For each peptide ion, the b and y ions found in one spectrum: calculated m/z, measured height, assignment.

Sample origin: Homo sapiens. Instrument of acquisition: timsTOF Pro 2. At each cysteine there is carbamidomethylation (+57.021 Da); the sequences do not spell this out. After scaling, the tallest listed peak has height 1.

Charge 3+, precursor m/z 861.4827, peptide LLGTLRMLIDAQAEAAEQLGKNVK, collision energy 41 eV
246.181:0.446 y2
393.745:0.560 y7^2+
493.785:0.451 y9^2+
498.329:0.342 b5
529.304:0.700 y10^2+
545.341:0.622 y5
563.836:0.658 b10^2+
593.825:0.565 y11^2+
599.355:0.171 b11^2+
629.344:0.404 y12^2+
658.425:1.000 y6
663.384:0.715 b12^2+
693.373:0.606 y13^2+
728.891:0.896 y14^2+
763.424:0.741 b14^2+
785.470:0.399 b7
786.483:0.435 y7
798.943:0.378 b15^2+
834.461:0.415 b16^2+
898.554:0.394 b8
915.526:0.357 y8
963.012:0.052 b18^2+
986.563:0.244 y9
1011.638:0.549 b9
1019.554:0.570 b19^2+
1057.600:0.150 y10
1126.665:0.192 b10
1169.133:0.461 b22^2+
1178.636:0.482 y22^2+
1186.643:0.363 y11
1197.702:0.114 b11
1218.668:0.570 b23^2+
1257.680:0.347 y12
1325.761:0.301 b12

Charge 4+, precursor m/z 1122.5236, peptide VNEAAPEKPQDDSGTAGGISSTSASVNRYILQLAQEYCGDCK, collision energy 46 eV
414.198:0.992 b4
485.235:0.336 b5
530.197:0.377 y8^2+
639.223:0.721 y5
686.287:0.976 y11^2+
770.350:0.935 b15^2+
802.286:1.000 y6
839.426:0.082 b8
862.890:0.705 b18^2+
919.432:0.410 b19^2+
931.328:0.533 y7
962.948:0.336 b20^2+
1015.975:0.606 y16^2+
1064.537:0.508 b10
1109.025:0.869 y18^2+
1130.424:0.090 y9
1136.022:0.803 b24^2+
1188.060:0.942 y20^2+
1243.508:0.590 y10
1282.099:0.508 y22^2+
1325.615:0.426 y23^2+
1439.179:0.820 y26^2+
1558.760:0.459 b31^2+

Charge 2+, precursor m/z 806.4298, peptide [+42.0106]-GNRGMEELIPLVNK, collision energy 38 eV
360.224:1.000 y3
570.361:0.724 y5
796.529:0.280 y7
816.331:0.313 b7
925.572:0.378 y8
929.415:0.668 b8
1042.499:0.780 b9
1252.635:0.206 b11
1351.704:0.378 b12

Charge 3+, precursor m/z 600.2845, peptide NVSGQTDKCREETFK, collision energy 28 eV
549.274:0.834 y8^2+
653.314:0.554 y5
749.851:0.701 y12^2+
793.367:1.000 y13^2+
826.870:0.369 b14^2+

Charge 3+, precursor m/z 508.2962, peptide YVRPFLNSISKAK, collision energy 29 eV
218.150:0.215 y2
263.139:0.445 b2
273.684:0.543 y5^2+
332.184:0.574 b5^2+
346.245:0.641 y3
374.222:0.547 y7^2+
419.240:0.484 b3
433.277:0.637 y4
445.748:1.000 b7^2+
489.264:0.367 b8^2+
516.293:0.035 b4
546.361:0.707 y5
630.875:0.297 y11^2+
633.393:0.875 y6
653.369:0.504 b11^2+
663.361:0.844 b5
680.409:0.449 y12^2+
747.436:0.254 y7
776.445:0.852 b6
890.488:0.344 b7
977.520:0.234 b8
1007.588:0.195 y9
1090.604:0.270 b9
1177.636:0.293 b10

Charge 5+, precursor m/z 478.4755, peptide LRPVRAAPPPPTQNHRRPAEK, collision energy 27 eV
270.192:0.430 b2
276.155:0.659 y2
311.711:0.458 b5^2+
347.230:0.610 b6^2+
382.748:0.893 b7^2+
431.275:0.458 b8^2+
444.245:0.386 y4
479.801:0.386 b9^2+
504.278:0.179 y8^2+
568.308:0.753 y9^2+
600.346:0.278 y5
618.831:0.542 y10^2+
667.358:1.000 y11^2+
715.884:0.085 y12^2+

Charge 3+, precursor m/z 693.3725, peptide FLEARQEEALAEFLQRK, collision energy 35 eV
390.202:0.147 b3
461.239:0.299 b4
537.764:0.377 b9^2+
544.357:0.441 y4
594.306:1.000 b10^2+
691.425:0.564 y5
694.346:0.387 b12^2+
767.880:0.427 b13^2+
820.468:0.407 y6
874.442:0.323 b7
891.505:0.441 y7
909.479:0.255 y15^2+
1003.484:0.333 b8
1004.589:0.294 y8
1074.521:0.338 b9
1075.626:0.407 y9
1187.605:0.235 b10